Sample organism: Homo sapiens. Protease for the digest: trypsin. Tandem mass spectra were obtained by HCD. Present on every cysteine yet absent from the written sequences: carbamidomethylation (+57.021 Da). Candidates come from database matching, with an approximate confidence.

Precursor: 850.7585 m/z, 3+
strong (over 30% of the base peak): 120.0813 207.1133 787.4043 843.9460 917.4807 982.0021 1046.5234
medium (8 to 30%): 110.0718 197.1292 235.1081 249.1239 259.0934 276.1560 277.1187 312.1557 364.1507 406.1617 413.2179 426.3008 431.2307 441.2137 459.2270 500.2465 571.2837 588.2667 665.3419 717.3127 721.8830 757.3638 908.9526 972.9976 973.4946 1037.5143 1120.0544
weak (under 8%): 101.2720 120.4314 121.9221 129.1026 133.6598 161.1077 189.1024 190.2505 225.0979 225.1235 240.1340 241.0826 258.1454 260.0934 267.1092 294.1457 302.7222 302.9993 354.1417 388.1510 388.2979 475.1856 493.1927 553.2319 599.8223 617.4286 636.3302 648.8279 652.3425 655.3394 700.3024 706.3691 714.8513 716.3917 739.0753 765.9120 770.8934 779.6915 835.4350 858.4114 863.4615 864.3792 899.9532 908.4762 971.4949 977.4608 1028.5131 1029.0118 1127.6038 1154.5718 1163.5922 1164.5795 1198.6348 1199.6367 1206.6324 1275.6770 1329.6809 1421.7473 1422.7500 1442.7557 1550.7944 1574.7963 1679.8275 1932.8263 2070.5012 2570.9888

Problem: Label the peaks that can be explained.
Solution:
  276.1560 y2
  413.2179 y3
  207.1133 y3^2
  500.2465 y4
  571.2837 y5
  757.3638 y6
  858.4114 y7
  971.4949 y8
  1127.6038 y9
  1198.6348 y10
  599.8223 y10^2
  1329.6809 y11
  665.3419 y11^2
  1442.7557 y12
  721.8830 y12^2
  787.4043 y13^2
  843.9460 y14^2
  917.4807 y15^2
  982.0021 y16^2
  1046.5234 y17^2
  1120.0544 y18^2
  225.1235 b2
  312.1557 b3
  459.2270 b4
  588.2667 b5
  717.3127 b6
  864.3792 b7
  977.4608 b8
  129.1026 y1-18
  258.1454 y2-18
  835.4350 y14-17^2
  908.4762 y15-18^2
  972.9976 y16-18^2
  973.4946 y16-17^2
  1037.5143 y17-18^2
  1154.5718 y19-18^2
  294.1457 b3-18
  441.2137 b4-18
  197.1292 a2
  431.2307 a4
  225.0979 SH internal
  235.1081 SF internal
  241.0826 EE-18 internal
  249.1239 FE-28 internal
  259.0934 EE internal
  267.1092 HE internal
  277.1187 FE internal
  354.1417 SHE internal
  364.1507 SFE internal
  388.1510 FEE-18 internal
  406.1617 FEE internal
  493.1927 SFEE internal
  553.2319 FEEF internal
  110.0718 H immonium
  120.0813 F immonium
  1199.6367 y10+i

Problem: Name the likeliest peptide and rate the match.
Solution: [-17.0265]-QLSFEEFIMLMARLTWASHEK
Posterior probability: 99%

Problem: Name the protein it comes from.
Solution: Protein S100-A9 (S100A9, P06702), residues 73 to 93.

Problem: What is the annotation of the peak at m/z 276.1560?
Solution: The ion at m/z 276.1560 is y2, corresponding to the last 2 residues (EK), charge 1+.

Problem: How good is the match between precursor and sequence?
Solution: Referenced to the computed m/z of 850.7555, the error is +3.5 ppm.

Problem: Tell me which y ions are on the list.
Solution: y2, y3, y4, y5, y6, y7, y8, y9, y10, y11, y12, y13, y14, y15, y16, y17 and y18.